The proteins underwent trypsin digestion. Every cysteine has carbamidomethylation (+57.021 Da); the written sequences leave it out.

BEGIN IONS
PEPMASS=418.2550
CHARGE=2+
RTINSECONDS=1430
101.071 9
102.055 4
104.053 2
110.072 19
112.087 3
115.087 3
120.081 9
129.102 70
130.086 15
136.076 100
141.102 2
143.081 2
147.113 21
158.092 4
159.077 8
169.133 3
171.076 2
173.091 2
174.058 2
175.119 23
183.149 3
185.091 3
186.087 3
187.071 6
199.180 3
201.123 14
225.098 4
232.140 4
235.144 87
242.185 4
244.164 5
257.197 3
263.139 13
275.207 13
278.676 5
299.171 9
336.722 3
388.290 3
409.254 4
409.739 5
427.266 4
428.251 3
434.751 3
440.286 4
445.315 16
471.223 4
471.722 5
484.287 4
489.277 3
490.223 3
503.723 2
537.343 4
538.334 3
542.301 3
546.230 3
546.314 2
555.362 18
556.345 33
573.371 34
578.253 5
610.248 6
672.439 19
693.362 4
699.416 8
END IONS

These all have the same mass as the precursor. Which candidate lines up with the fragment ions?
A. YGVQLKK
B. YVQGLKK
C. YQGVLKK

The answer is B, YVQGLKK. Tally of matched b and y ions: 5 for A, 8 for B and 5 for C.

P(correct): 99%
Fragment ions:
101.07 imm Q
129.10 y1-H2O
130.09 y1-NH3
136.08 imm Y
147.11 y1
158.09 int QG-CO
186.09 int QG
235.14 a2
242.19 int LK
257.20 y2-H2O
263.14 b2
275.21 y2
278.68 y5-NH3²⁺
299.17 int QGL
336.72 y6²⁺
388.29 y3
409.25 p-H2O²⁺
409.74 p-NH3²⁺
427.27 int QGLK
445.32 y4
556.35 y5-NH3
573.37 y5
672.44 y6